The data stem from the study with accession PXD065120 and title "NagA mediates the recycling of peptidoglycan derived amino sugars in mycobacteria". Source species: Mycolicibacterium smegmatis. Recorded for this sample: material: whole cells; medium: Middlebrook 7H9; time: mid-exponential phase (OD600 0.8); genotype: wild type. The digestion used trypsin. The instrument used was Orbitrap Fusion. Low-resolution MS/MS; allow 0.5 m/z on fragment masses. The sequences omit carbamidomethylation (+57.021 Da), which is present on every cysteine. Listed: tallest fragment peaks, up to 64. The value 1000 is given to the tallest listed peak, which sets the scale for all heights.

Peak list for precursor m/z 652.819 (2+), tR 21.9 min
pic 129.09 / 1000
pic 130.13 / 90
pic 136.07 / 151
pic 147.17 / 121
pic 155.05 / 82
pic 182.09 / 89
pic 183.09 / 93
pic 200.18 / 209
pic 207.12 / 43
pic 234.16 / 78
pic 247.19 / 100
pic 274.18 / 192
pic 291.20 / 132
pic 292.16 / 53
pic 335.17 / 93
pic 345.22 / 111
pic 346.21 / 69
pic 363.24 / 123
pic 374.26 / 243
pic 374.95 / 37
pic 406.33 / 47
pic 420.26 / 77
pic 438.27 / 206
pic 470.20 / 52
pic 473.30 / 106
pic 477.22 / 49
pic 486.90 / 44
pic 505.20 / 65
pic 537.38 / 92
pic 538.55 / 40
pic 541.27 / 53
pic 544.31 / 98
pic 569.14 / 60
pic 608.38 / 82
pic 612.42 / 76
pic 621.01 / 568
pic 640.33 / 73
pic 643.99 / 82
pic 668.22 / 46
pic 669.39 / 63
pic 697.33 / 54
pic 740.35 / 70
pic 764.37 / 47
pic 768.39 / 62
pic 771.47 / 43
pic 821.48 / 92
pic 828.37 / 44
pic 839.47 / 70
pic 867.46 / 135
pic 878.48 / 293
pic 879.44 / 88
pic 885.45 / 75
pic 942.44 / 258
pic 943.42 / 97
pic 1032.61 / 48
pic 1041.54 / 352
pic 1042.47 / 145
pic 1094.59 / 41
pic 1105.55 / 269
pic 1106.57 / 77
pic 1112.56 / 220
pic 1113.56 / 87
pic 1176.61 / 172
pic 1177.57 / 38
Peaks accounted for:
- 129.09: y1-H2O
- 136.07: immonium Y
- 147.17: y1
- 182.09: b2-H2O
- 183.09: b2-NH3
- 200.18: b2
- 234.16: y2
- 274.18: y3-NH3
- 291.20: y3
- 335.17: a3
- 345.22: b3-H2O
- 363.24: b3
- 438.27: y4
- 477.22: b5
- 537.38: y5
- 538.55: y5 13C
- 544.31: y11-H2O++
- 608.38: y6
- 643.99: precursor-H2O++
- 669.39: a7
- 697.33: b7
- 740.35: a8
- 768.39: b8
- 771.47: y7
- 828.37: y8
- 839.47: a9
- 867.46: b9
- 885.45: y9
- 942.44: y10
- 943.42: y10 13C
- 1105.55: y11
- 1106.57: y11 13C
- 1176.61: y12
- 1177.57: y12 13C
Leading candidate: KAYGGGYAVM(+15.99)GSK
Estimated confidence: confident
PTMs: oxidation on M10
Molecular formula: C57H89N15O18S
Monoisotopic mass: 1303.6231 Da
Intensity explained: 57%
From protein: Propionyl-CoA carboxylase beta chain (MSMEG_6391, A0R616)
Position in protein: 401-413
Observed mass: 1303.623 Da
Residues the ladder does not order: none